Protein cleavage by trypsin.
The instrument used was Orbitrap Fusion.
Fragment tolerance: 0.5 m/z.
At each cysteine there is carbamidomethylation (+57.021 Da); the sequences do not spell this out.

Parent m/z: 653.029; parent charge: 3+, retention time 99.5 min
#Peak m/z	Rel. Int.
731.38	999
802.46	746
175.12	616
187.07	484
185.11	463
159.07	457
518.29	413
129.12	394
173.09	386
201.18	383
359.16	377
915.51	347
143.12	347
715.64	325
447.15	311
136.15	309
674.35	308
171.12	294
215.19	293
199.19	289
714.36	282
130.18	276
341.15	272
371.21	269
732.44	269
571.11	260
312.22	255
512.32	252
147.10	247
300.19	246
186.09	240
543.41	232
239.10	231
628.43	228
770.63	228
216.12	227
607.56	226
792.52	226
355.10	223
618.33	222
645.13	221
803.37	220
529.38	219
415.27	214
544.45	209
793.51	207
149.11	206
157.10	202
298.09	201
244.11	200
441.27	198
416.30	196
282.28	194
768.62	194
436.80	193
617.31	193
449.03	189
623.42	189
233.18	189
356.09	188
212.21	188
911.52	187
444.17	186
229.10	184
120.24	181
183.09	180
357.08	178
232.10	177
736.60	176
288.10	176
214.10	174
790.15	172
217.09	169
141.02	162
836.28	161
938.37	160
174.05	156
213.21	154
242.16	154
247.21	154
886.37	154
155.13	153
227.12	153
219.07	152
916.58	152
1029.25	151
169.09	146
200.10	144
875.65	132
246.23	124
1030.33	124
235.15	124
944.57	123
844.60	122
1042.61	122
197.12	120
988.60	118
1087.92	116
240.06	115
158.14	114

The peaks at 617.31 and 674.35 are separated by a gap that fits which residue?
The peaks are 57.04 apart, matching glycine (G) with residue mass 57.02.

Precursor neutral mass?
With 1.00728 as the proton mass, (m/z − 1.00728) × 3 = 1956.065 Da.

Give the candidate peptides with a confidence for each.
  AATDLGVSTLLIAGGVAANSR (99%)

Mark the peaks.
143.12 [b2]; 157.10 [y1-H2O]; 175.12 [y1]; 244.11 [b3]; 341.15 [b4-H2O]; 359.16 [b4]; 447.15 [y4]; 518.29 [y5]; 617.31 [y6]; 628.43 [b7]; 674.35 [y7]; 714.36 [y8-NH3]; 731.38 [y8]; 732.44 [y8 iso1]; 802.46 [y9]; 803.37 [y9 iso1]; 911.52 [b10-H2O]; 915.51 [y10]; 916.58 [y10 iso1]; 1042.61 [b11]